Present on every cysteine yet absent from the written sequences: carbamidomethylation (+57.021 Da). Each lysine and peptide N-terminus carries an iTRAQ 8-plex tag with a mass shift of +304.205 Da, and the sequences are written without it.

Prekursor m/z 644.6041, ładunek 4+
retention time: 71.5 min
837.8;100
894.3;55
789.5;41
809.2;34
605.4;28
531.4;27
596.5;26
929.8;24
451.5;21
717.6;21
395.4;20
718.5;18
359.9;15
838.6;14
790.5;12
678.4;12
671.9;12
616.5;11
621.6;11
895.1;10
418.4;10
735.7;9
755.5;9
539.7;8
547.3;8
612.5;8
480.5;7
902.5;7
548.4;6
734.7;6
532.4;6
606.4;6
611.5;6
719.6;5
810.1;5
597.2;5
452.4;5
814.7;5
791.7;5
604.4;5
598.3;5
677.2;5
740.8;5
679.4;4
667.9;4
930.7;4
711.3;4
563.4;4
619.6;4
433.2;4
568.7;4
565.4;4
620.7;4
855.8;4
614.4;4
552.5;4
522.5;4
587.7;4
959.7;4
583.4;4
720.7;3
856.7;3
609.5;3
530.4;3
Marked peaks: 418.4 (y3 +ENR), 547.3 (y4 +E), 621.6 (y7++ +YKV), 678.4 (y8++ +I), 735.7 (y9++ +D), 809.2 (y10++ +F), 837.8 (y11++ +G), 894.3 (y12++ +I), 596.5 (y12+++), 929.8 (y13++ +A), 605.4 (b3 +GEN), 789.5 (b5 +LA), 959.7 (b7 +IG), 606.4 (b3 isotope), 790.5 (b5 isotope)
Putative IDs:
#1 GENLAIGFDIYKVEENR (confident, 99%)
Modifications: only the fixed ones | Bonds covered: 10 of 16 | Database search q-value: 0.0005 | From protein: Calpain-5 (Capn5, Q8R4C0) | Residues: 419-435

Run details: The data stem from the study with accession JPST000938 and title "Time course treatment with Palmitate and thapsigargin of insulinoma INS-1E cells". Derived from Rattus rattus. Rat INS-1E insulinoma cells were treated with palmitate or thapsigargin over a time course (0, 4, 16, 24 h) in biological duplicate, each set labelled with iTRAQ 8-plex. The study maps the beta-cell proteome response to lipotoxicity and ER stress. Sample details: material: INS-1E insulinoma cells; strain: INS-1E. The proteins were cleaved with trypsin. Instrument and fragmentation method: LTQ Orbitrap Velos, CID. Low-resolution MS/MS; allow 0.5 m/z on fragment masses.